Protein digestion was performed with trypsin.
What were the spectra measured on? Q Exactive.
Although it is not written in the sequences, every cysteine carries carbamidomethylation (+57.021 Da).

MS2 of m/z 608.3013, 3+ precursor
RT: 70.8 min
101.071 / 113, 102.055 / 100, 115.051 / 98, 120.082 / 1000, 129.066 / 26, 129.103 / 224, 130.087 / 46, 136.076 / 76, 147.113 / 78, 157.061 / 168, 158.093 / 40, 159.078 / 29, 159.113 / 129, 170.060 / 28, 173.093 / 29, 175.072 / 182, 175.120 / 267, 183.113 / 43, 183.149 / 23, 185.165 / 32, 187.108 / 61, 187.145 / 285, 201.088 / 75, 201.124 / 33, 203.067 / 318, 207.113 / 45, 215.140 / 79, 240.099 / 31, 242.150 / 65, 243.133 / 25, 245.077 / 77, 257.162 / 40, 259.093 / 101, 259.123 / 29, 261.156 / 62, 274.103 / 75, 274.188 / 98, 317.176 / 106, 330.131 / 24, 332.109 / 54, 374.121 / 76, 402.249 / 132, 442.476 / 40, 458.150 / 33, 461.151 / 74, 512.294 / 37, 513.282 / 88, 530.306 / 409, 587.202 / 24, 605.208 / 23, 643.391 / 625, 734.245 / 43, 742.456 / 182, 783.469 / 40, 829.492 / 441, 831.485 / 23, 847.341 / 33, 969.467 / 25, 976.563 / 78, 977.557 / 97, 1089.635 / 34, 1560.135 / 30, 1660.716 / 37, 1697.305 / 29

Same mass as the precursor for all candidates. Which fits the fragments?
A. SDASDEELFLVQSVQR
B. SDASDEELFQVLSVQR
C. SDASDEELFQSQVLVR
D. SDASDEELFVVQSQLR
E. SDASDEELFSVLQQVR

The answer is E.

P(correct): 99%
Assignments:
* 101.07 = imm Q
* 102.06 = imm E
* 120.08 = imm F
* 158.09 = y1-NH3
* 159.08 = internal AS
* 159.11 = internal SV-CO
* 175.07 = a2
* 175.12 = y1
* 187.11 = internal SV
* 203.07 = b2
* 215.14 = internal EL-CO
* 242.15 = internal LQ
* 243.13 = internal EL
* 245.08 = internal DE
* 257.16 = y2-NH3
* 259.09 = internal EE
* 274.10 = b3
* 274.19 = y2
* 332.11 = internal SDE
* 374.12 = internal DEE
* 402.25 = y3
* 458.15 = b5-H2O
* 461.15 = internal SDEE
* 512.29 = y4-H2O
* 513.28 = y4-NH3
* 530.31 = y4
* 587.20 = b6-H2O
* 605.21 = b6
* 643.39 = y5
* 734.25 = b7
* 742.46 = y6
* 829.49 = y7
* 847.34 = b8
* 976.56 = y8
* 1089.64 = y9